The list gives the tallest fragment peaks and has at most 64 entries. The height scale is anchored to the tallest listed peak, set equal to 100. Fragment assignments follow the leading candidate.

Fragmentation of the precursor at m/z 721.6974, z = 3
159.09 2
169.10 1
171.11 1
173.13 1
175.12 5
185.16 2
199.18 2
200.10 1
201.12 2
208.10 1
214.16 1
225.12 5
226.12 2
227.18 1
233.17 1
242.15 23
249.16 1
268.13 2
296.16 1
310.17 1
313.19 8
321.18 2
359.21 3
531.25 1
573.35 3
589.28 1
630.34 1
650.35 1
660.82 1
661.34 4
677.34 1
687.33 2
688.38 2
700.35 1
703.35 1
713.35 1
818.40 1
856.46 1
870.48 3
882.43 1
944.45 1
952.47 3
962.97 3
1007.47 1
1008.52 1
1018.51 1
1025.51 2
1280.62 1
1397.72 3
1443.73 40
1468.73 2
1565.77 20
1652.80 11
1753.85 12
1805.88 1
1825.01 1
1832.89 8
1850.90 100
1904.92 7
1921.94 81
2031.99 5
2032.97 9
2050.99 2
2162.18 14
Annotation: [(175.12, "y1"), (573.35, "y4"), (688.38, "y5"), (531.25, "y9++"), (661.34, "y11++"), (1468.73, "y12"), (1565.77, "y13"), (1652.80, "y14"), (1753.85, "y15"), (1850.90, "y16"), (1921.94, "y17"), (1025.51, "y18++"), (242.15, "b2"), (313.19, "b3"), (818.40, "y14-NH3++"), (1832.89, "y16-H2O"), (1904.92, "y17-NH3"), (952.47, "y17-H2O++"), (2031.99, "y18-H2O"), (2032.97, "y18-NH3"), (225.12, "b2-NH3"), (296.16, "b3-NH3"), (214.16, "a2"), (169.10, "int(AP)"), (171.11, "int(LG)"), (200.10, "int(QA)")]
First choice: IQAPTSPFFLGSNDDRLER - very high
Modified residues: none; Error: -2.4 ppm; Bond coverage: 12 of 18; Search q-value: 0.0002; Observed mass: 2162.070 Da; Order not fixed by the main ion series: F9-L10, G11-D14, R16-E18

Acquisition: Biological source: Arabidopsis thaliana. The sample: strain: Col-0; material: root; treatment: biotin 150 µM, 1 h; extract: streptavidin pull-down of biotinylated proteins. Proteolytic enzyme: trypsin. Acquired on Q Exactive HF. Processing: isotope clusters collapsed and converted to charge 1; other peaks left as measured.